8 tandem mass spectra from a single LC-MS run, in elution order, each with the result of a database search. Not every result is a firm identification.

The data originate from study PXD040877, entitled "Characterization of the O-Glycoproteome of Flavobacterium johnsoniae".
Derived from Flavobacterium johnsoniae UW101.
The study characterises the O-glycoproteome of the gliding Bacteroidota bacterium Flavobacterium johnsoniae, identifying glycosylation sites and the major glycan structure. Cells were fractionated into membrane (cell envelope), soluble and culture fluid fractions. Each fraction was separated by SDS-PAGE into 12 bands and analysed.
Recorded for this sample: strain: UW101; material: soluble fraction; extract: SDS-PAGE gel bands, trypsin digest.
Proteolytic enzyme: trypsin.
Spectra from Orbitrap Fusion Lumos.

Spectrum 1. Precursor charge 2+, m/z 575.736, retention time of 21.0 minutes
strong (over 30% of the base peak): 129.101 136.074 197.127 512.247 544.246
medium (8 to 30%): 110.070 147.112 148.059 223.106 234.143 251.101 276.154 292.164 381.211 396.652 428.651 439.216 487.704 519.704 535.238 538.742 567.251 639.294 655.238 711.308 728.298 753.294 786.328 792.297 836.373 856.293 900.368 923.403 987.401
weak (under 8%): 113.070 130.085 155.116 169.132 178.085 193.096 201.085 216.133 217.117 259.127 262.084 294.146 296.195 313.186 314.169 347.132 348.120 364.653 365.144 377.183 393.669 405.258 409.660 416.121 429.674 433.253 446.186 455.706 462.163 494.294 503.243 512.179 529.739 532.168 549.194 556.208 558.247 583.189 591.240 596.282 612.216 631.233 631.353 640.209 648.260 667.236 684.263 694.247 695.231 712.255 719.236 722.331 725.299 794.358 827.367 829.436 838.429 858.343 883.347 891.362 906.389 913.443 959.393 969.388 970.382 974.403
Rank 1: YSNM(ox)GE(me)YKE
Estimated confidence: 0.90
From protein: Acetyl-coenzyme A carboxylase carboxyl transferase subunit alpha (accA, A5FNY7)
Taxon: Flavobacterium johnsoniae
Fragment matches:
136.074  immonium Y
223.106  a2
987.401  y8
276.154  y2
639.294  y5
900.368  y7
923.403  y8-CH4SO
439.216  y3
836.373  y7-CH4SO
786.328  y6
251.101  b2
148.059  y1
348.120  b3-NH3
365.144  b3
648.260  b6-CH4SO
970.382  y8-NH3
722.331  y6-CH4SO
969.388  y8-H2O
695.231  b6-NH3
712.255  b6
462.163  internal-NM(ox)GE(me)
883.347  y7-NH3
259.127  y2-NH3
347.132  b3-H2O
393.669  y6++
694.247  b6-H2O
512.179  b4
684.263  a6

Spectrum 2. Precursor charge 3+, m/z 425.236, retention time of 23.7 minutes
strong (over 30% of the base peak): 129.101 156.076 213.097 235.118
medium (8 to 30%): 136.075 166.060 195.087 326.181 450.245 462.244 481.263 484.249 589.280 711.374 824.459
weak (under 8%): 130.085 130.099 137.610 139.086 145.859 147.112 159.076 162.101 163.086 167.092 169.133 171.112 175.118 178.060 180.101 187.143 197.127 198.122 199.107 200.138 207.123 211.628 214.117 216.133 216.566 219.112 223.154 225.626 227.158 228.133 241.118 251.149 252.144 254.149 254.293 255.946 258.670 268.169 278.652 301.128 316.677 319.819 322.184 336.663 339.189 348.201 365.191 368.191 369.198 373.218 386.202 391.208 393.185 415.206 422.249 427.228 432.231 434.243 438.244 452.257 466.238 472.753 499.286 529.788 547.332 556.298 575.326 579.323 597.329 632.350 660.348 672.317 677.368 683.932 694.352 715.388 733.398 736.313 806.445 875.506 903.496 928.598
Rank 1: SKPHLNIGTIGH
Estimated confidence: 0.98
From protein: Elongation factor Tu (tuf, A5FIJ9)
Taxon: Flavobacterium johnsoniae
Fragment matches:
156.076  y1
213.097  y2
484.249  y5
462.244  internal-PHLN
481.263  y9++
195.087  y2-H2O
824.459  y8
326.181  y3
450.245  b4
711.374  y7
466.238  y5-H2O
348.201  internal-PHL
216.133  b2
575.326  internal-PHLNI
339.189  b6++
427.228  y4
677.368  b6
632.350  internal-PHLNIG
198.122  b2-H2O
597.329  y6
365.191  internal-HLN
422.249  a4
660.348  b6-NH3
529.788  y10++
225.626  b4++
806.445  y8-H2O
199.107  b2-NH3
472.753  y9-NH3++
432.231  b4-H2O
579.323  y6-H2O
694.352  y7-NH3
214.117  y4++
386.202  internal-NIGT

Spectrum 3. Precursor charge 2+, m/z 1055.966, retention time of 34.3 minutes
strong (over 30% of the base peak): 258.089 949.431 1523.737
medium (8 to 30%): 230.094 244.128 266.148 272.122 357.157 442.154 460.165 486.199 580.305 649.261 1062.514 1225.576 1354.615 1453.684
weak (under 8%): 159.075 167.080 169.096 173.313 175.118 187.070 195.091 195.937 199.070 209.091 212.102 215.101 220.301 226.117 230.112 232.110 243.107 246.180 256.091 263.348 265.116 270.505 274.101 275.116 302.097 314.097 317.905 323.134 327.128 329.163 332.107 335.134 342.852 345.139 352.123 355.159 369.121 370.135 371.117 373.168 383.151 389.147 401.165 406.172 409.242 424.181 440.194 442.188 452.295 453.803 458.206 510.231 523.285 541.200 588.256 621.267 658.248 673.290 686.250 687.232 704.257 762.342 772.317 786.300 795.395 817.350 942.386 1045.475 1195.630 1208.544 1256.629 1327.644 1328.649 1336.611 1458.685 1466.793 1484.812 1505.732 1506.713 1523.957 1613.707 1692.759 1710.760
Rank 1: VDGEPC(cam)VEYLGN(-nh3)GSAGNYVK
Estimated confidence: 0.75
Fragment matches:
949.431  y10
1062.514  y11
486.199  internal-EPC(cam)V
357.157  internal-PC(cam)V
1225.576  y12
1354.615  y13
1453.684  y14
580.305  y5
272.122  b3
649.261  internal-PC(cam)VEY
244.128  a3
215.101  b2
1336.611  y13-H2O
335.134  internal-GNY
523.285  y4
1613.707  y15
389.147  internal-C(cam)VE
409.242  y3
658.248  b6
795.395  y8
1710.760  y16
246.180  y2
302.097  internal-DGE
401.165  b4
762.342  internal-PC(cam)VEYL
1208.544  y12-NH3
1692.759  y16-H2O
243.107  internal-AGN
383.151  b4-H2O
373.168  a4
406.172  internal-AGNY

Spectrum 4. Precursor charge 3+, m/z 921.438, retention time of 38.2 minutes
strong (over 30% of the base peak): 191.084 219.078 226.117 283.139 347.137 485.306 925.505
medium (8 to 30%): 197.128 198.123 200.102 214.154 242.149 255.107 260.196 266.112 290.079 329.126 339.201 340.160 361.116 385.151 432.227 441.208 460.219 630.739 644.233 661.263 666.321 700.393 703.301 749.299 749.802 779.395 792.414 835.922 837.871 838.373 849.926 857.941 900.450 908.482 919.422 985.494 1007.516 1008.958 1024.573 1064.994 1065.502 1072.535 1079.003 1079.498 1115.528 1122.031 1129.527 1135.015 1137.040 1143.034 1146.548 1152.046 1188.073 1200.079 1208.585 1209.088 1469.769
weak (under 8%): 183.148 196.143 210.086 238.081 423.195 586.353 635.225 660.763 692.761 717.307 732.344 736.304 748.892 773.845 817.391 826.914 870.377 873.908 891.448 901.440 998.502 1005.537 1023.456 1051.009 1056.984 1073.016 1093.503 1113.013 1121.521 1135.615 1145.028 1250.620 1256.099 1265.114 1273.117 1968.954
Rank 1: M(ox)AQIC(cam)EAVENSPLIQVPQNTPQIK, carrying a calcium ion in place of two protons (+37.947 Da) at an undetermined site
Estimated confidence: 0.40
Fragment matches:
347.137  b3
925.505  y8
485.306  y4
191.084  a2
283.139  b3-CH4SO
219.078  b2
1152.046  y20++
361.116  internal-C(cam)EA
1209.088  y21++ isotope
441.208  internal-PQNT
339.201  internal-PQI
260.196  y2
700.393  y6
1024.573  y9
340.160  internal-PQN
1200.079  y21-NH3++
1007.516  y18++
1143.034  y20-H2O++
666.321  internal-PQNTPQ
432.227  a4
460.219  b4
908.482  y8-NH3
1208.585  y21++
329.126  b3-H2O
586.353  y5
998.502  y18-H2O++

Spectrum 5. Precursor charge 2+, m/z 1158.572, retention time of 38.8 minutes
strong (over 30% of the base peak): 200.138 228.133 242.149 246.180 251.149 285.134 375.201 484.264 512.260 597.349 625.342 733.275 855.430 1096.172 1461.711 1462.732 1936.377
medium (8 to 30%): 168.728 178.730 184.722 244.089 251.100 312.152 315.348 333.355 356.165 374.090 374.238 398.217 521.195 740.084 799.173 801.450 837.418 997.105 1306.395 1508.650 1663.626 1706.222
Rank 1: NLFHITEPN(deam)GFSNDEIQIVK
Estimated confidence: 0.65
Next best: NLFHITEPNGFSN(deam)DEIQIVK (0.15)
Fragment matches, assuming the first:
512.260  b4
625.342  b5
228.133  b2
855.430  b7
375.201  b3
484.264  a4
1461.711  y13
597.349  a5
246.180  y2
200.138  a2
837.418  b7-H2O
398.217  internal-LFH

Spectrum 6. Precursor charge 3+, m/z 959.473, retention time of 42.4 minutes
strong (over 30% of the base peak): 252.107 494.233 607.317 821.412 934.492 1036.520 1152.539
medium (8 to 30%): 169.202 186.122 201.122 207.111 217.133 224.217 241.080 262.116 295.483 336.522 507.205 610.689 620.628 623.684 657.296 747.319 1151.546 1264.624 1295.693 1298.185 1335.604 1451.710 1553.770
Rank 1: HNLEIVDIFNEDATLN(deam)SFGLHYQGK via the M+1 peak
Estimated confidence: 0.75
Next best: HNLEIVDIFNEDATLNSFGLHYQGK via the M+2 peak (0.15)
Either deamidation, or the instrument picked a heavier isotope.
From protein: Valine--tRNA ligase (valS, A5FHM0)
Taxon: Flavobacterium johnsoniae
Fragment matches, assuming the first:
821.412  b7
252.107  b2
607.317  b5
1036.520  y9
494.233  b4
934.492  b8
1151.546  y10
1264.624  y11
262.116  internal-FN
186.122  y2-H2O

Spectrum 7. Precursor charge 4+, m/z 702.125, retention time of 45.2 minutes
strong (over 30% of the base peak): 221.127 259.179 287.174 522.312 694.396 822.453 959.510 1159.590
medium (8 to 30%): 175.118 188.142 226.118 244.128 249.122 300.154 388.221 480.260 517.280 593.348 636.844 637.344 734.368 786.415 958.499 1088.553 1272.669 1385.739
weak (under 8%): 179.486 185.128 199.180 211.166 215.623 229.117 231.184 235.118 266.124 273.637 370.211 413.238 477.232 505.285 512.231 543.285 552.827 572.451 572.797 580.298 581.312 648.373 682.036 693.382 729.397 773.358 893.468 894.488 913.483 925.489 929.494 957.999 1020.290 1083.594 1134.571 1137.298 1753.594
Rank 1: (+26)-IFTFLDKETIDALIAEHQTAPHLR
Estimated confidence: 0.90
From protein: Tyrosine--tRNA ligase (tyrS, A5FMI1)
Taxon: Flavobacterium johnsoniae
Fragment matches:
259.179  a2
822.453  y7
522.312  y4
694.396  y6
1159.590  y10
959.510  y8
287.174  b2
221.127  internal-FT-CO
1088.553  y9
388.221  b3
1272.669  y11
480.260  y8++
958.499  y17++ isotope
175.118  y1
593.348  y5
249.122  internal-FT
517.280  b4-H2O
300.154  internal-IDA
637.344  y11++ isotope
636.844  y11++
244.128  internal-DK
786.415  y14++
370.211  b3-H2O
580.298  y10++
185.128  internal-AL
957.999  y17++
229.117  internal-LD
693.382  y12++
477.232  internal-TFLD
648.373  b5
413.238  internal-IDAL
266.124  internal-HQ
505.285  y4-NH3
235.118  internal-PH

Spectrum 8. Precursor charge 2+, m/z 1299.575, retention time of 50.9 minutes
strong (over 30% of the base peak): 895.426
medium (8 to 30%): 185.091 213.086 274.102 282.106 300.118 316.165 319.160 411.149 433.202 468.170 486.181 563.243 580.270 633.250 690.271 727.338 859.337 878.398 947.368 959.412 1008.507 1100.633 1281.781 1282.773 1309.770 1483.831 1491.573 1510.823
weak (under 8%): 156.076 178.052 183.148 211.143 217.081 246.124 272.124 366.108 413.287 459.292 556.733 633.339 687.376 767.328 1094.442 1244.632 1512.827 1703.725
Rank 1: (+26)-DASEGFGEQFMEHVIPAFFNGDK
Estimated confidence: 0.85
From protein: Saccharopine dehydrogenase [NAD(+), L-lysine-forming] (Fjoh_4787, A5FAH7)
Taxon: Flavobacterium johnsoniae
Fragment matches:
895.426  y8
486.181  b5
433.202  y4
1008.507  y9
878.398  y8-NH3
468.170  b5-H2O
580.270  y5
213.086  b2
1491.573  b13
274.102  internal-SEG
727.338  y6
319.160  y3
185.091  a2
947.368  b9
300.118  b3
316.165  internal-PAF
633.250  b6
411.149  b4-H2O
282.106  b3-H2O
563.243  y5-NH3
690.271  b7
1094.442  b10
1703.725  b15
211.143  internal-IP
1244.632  y11
217.081  internal-SE
272.124  a3
183.148  internal-IP-CO